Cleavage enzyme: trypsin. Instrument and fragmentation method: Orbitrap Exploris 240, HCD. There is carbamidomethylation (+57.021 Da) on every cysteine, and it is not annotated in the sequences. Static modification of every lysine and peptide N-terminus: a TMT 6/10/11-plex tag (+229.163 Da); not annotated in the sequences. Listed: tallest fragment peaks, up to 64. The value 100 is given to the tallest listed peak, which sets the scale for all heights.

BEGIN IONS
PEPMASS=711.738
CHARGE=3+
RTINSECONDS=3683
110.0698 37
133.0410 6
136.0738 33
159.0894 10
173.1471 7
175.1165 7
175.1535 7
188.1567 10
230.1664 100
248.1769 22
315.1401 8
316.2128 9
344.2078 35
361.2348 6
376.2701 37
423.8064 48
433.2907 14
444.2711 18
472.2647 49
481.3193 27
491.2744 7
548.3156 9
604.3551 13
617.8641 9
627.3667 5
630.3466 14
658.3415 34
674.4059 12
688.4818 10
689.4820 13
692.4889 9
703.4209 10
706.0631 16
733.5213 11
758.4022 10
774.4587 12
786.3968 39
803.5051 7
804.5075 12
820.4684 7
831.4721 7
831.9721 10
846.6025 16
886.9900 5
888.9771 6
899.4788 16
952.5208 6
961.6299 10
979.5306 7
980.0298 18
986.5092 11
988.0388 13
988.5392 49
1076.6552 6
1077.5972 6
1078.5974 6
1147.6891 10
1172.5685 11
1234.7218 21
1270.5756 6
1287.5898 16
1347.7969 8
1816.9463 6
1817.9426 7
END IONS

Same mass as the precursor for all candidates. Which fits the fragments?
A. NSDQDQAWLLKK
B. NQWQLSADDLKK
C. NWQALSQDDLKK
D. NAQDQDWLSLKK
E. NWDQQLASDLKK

Which one? B, NQWQLSADDLKK. b and y ions matched in the spectrum: 5 for A, 19 for B, 10 for C, 7 for D and 8 for E.

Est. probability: 99%
Peak annotations: 159.0894 = imm(W) | 230.1664 = whole tag | 315.1401 = internal QW | 316.2128 = a1 | 344.2078 = b1 | 376.2701 = y1 | 423.8064 = y3++ | 444.2711 = a2 | 472.2647 = b2 | 481.3193 = y4++ | 617.8641 = y7++ | 630.3466 = a3 | 658.3415 = b3 | 674.4059 = y8++ | 706.0631 = precursor-NH3+++ | 733.5213 = y2 | 758.4022 = a4 | 786.3968 = b4 | 831.4721 = y10++ | 831.9721 = y10++ iso1 | 846.6025 = y3 | 886.9900 = y11-NH3++ | 899.4788 = b5 | 961.6299 = y4 | 986.5092 = b6 | 1076.6552 = y5 | 1147.6891 = y6 | 1172.5685 = b8 | 1234.7218 = y7 | 1270.5756 = b9-NH3 | 1287.5898 = b9 | 1347.7969 = y8